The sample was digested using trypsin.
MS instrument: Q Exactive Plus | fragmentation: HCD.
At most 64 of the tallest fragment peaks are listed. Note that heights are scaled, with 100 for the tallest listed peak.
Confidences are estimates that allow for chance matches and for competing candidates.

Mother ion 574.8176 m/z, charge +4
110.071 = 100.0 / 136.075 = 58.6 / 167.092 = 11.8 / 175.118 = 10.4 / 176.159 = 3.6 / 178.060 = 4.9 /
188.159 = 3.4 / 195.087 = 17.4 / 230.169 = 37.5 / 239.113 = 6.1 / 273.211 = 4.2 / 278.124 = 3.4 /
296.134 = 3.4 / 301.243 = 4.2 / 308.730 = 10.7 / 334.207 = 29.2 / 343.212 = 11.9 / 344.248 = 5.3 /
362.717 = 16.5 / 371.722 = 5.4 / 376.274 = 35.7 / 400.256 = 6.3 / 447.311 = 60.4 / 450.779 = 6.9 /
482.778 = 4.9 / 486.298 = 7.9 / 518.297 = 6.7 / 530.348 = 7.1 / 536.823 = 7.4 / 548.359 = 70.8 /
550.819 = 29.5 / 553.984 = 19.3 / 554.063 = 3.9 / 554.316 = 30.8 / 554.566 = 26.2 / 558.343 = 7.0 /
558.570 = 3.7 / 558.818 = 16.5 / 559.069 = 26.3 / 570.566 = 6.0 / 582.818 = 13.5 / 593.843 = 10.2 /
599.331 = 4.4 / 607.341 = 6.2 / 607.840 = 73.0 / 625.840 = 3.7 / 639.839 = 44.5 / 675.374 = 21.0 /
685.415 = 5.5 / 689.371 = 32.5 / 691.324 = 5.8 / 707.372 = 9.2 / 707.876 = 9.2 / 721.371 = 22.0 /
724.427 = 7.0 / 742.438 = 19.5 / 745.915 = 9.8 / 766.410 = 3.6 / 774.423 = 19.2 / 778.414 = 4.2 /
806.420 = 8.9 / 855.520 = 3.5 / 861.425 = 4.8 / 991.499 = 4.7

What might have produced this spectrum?
1. [+229.1629]-M[+15.9949]K[+229.1629]ETAENYLGHTAK[+229.1629]: 99%

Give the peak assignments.
imm H at 110.071 | imm Y at 136.075 | int(GH-CO) at 167.092 | int(GH) at 195.087 | tag ion at 230.169 | int(HT) at 239.113 | int(GHT-H2O) at 278.124 | int(GHT) at 296.134 | y4-H2O 2+ at 334.207 | y4 2+ at 343.212 | y5-H2O 2+ at 362.717 | y5 2+ at 371.722 | y1 at 376.274 | y2 at 447.311 | b4 2+ at 482.778 | b5 2+ at 518.297 | y3-H2O at 530.348 | y3 at 548.359 | prec-CH4SO 4+ at 558.818 | prec-CH4SO 4+ isotope at 559.069 | prec-NH3 4+ at 570.566 | b6 2+ at 582.818 | b7 2+ at 639.839 | y4 at 685.415 | b8 2+ at 721.371 | y5-H2O at 724.427 | y5 at 742.438 | b10 2+ at 806.420 | y6 at 855.520

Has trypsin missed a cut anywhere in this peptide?
Yes, 1; the enzyme did not cut after K2.

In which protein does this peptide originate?
Stress-70 protein, mitochondrial (Hspa9, P38647), residues 174 to 187.

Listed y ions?
y1, y2, y3, y4, y5 and y6.